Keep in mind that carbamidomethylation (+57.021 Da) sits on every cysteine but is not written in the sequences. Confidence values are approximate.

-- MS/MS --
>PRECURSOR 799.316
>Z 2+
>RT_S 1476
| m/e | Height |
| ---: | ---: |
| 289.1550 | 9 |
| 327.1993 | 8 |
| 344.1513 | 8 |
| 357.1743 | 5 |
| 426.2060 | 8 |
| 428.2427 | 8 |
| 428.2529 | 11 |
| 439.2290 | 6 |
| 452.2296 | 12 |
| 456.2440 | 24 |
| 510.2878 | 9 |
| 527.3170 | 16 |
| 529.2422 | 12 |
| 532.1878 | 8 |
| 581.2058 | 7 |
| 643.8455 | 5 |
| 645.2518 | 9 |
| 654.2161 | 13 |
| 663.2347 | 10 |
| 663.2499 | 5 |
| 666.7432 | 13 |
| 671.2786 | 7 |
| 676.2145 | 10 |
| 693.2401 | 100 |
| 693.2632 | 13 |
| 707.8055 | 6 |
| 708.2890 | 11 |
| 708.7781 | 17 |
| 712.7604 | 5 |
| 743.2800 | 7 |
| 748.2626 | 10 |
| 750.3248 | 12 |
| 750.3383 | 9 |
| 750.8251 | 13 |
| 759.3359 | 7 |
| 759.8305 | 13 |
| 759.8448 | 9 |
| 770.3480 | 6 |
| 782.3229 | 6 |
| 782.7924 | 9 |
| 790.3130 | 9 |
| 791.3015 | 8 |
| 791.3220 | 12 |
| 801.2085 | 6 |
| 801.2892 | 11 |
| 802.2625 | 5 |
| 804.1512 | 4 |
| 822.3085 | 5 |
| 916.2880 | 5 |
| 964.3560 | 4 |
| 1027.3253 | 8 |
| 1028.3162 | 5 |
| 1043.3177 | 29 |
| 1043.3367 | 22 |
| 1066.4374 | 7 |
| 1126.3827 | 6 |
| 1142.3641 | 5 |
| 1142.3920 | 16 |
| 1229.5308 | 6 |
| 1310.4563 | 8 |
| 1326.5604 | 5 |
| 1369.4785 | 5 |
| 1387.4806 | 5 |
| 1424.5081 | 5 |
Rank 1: LVNEVY[Phospho]HMY[Phospho]NR
Match confidence: 99%
Chemical formula: C64H98N18O24P2S
Monoisotopic mass: 1596.6197 Da
Backbone bonds with an ion: 6 of 10
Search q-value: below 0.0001
Protein's organism: Homo sapiens
Matched peaks: 327.1993 -> b3; 456.2440 -> b4; 532.1878 -> y3; 663.2347 -> y4; 693.2401 -> y9 2+; 750.3248 -> p-H3PO4 2+; 750.8251 -> p-H3PO4 2+ isotope; 790.3130 -> p-H2O 2+; 1043.3177 -> y6; 1066.4374 -> b8; 1142.3920 -> y7

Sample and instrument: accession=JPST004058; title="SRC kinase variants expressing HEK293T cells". Sample source (organism): Homo sapiens. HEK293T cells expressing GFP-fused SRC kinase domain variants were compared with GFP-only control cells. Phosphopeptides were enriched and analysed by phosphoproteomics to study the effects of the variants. Experimental condition: strain: HEK293T; material: cell lysate; extract: TiO2 phosphopeptide enrichment. Protein digestion was performed with trypsin.